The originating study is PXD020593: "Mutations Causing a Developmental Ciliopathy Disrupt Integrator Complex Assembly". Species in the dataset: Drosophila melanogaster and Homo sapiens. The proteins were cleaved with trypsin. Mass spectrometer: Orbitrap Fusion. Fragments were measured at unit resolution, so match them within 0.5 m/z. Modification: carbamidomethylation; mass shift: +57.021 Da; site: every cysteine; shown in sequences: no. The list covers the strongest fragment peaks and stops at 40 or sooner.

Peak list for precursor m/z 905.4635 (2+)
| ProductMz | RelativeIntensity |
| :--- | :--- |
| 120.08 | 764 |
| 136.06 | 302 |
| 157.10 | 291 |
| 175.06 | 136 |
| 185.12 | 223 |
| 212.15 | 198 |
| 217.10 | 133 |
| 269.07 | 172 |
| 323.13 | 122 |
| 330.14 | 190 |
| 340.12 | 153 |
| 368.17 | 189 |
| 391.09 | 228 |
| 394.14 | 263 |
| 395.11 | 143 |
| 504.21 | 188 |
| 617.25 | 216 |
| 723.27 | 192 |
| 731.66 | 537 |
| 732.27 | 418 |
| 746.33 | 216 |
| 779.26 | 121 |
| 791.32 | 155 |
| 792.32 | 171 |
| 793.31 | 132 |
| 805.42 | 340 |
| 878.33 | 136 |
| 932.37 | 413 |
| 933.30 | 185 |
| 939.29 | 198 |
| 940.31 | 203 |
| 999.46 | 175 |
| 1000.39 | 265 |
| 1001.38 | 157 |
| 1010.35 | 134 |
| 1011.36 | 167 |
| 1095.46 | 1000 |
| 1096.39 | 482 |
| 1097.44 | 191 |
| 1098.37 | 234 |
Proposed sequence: LSFPNGVYWELLSER - 99%
Intensity explained: 56%; From protein: LD30155p (lost, Q9VN21); Location: 242-256; Organism: Drosophila melanogaster; Measured neutral mass: 1808.912 Da
Explained peaks: immonium F (120.08), immonium Y (136.06), y1-H2O (157.10), y1 (175.06), b3-H2O (330.14), y3 (391.09), y4 (504.21), y5 (617.25), y12++ (731.66), y6 (746.33), y13++ (805.42), b8 (878.33), y7 (932.37), y7 13C (933.30), y8 (1095.46), y8 13C (1096.39)